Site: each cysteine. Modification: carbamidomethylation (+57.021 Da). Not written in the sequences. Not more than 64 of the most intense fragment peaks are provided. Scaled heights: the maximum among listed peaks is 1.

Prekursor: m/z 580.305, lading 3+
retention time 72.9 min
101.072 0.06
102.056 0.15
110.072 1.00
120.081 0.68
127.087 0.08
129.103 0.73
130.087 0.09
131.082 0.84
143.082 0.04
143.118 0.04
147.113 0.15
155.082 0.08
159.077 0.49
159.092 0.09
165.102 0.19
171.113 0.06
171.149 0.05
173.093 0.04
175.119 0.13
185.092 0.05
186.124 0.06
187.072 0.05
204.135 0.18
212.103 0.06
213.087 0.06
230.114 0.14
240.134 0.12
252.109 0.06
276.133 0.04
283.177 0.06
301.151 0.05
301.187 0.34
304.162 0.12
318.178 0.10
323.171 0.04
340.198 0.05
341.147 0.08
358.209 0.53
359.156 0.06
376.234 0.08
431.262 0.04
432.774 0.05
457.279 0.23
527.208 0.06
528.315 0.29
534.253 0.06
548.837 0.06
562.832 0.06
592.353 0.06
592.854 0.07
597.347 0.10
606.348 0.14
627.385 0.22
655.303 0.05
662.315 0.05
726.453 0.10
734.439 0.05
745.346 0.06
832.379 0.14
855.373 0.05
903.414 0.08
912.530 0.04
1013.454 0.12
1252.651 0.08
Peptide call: SAAEKPDQGEVVAVGPGK, confident
Calculated mass: 1737.8897 Da; Intensity explained: 59%; Bonds covered: 12 of 17; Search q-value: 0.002; Protein match: Co-chaperonin GroES (groES, P0A340); Protein positions: 30-47; Protein's organism: Bordetella bronchiseptica; Observed mass: 1737.893 Da; Peptide ends: one end was not made by the enzyme; Residues the ladder does not order: S1-A2, P6-E10
Peak labels: 101.072 [immonium Q], 102.056 [immonium E], 127.087 [GP-CO internal], 129.103 [y1-H2O], 130.087 [y1-NH3], 131.082 [a2], 143.082 [AA internal], 143.118 [VA-CO internal], 147.113 [y1], 155.082 [GP internal], 159.077 [b2], 171.113 [VA internal], 185.092 [PD-CO internal], 186.124 [y2-H2O], 187.072 [GE internal], 204.135 [y2], 212.103 [b3-H2O], 213.087 [PD internal], 230.114 [b3], 283.177 [y3-H2O], 301.187 [y3], 340.198 [y4-H2O], 341.147 [b4-H2O], 358.209 [y4], 359.156 [b4], 457.279 [y5], 527.208 [PDQGE internal], 528.315 [y6], 627.385 [y7], 726.453 [y8], 1013.454 [b10], 1252.651 [y13]

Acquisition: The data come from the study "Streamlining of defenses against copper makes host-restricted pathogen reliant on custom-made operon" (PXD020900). Source species: Bordetella bronchiseptica. Sample conditions: material: cells; medium: Stainer-Scholte medium. Protease used: trypsin. For these measurements the instrument was Q Exactive.